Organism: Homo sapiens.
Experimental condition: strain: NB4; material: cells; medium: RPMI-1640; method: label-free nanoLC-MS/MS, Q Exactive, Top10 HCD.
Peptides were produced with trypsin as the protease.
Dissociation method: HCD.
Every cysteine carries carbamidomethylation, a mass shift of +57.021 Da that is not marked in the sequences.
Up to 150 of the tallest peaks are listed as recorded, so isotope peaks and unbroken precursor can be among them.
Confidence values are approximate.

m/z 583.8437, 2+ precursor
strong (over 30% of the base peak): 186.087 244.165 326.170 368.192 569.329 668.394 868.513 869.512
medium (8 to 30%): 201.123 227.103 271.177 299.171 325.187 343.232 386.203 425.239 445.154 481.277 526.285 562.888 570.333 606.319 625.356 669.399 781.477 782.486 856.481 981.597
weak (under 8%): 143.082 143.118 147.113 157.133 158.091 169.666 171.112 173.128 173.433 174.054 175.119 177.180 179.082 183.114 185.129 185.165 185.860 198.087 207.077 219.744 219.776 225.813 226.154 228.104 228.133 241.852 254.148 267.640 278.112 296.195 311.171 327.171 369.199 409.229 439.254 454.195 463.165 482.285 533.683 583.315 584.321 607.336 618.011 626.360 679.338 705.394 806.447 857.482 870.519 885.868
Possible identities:
1. [+43.0058]-AAISLVPEVPK (firm)
PTMs: carbamylation on the N-terminus | Calculated monoisotopic mass: 1165.6707 Da | Explained intensity: 76% | Source protein: VPS35 endosomal protein-sorting factor-like (VPS35L, Q7Z3J2) | Protein positions: 747-757
Labelled peaks: 147.11 y1; 157.13 internal AI-CO; 158.09 a2; 173.13 internal IS-CO; 183.11 internal IS-H2O; 185.13 internal AI; 186.09 b2; 201.12 internal IS; 226.15 y2-H2O; 227.10 internal PE; 228.10 internal PE iso1; 244.17 y2; 271.18 a3; 299.17 b3; 326.17 internal VPE; 327.17 internal VPE iso1; 343.23 y3; 368.19 b4-H2O; 369.20 b4-H2O iso1; 386.20 b4; 425.24 internal VPEV; 439.25 internal LVPE; 481.28 b5-H2O; 482.29 b5-H2O iso1; 569.33 y5; 570.33 y5 iso1; 668.39 y6; 669.40 y6 iso1; 781.48 y7; 782.49 y7 iso1; 806.45 b8-H2O; 868.51 y8; 869.51 y8 iso1; 870.52 y8 iso2; 981.60 y9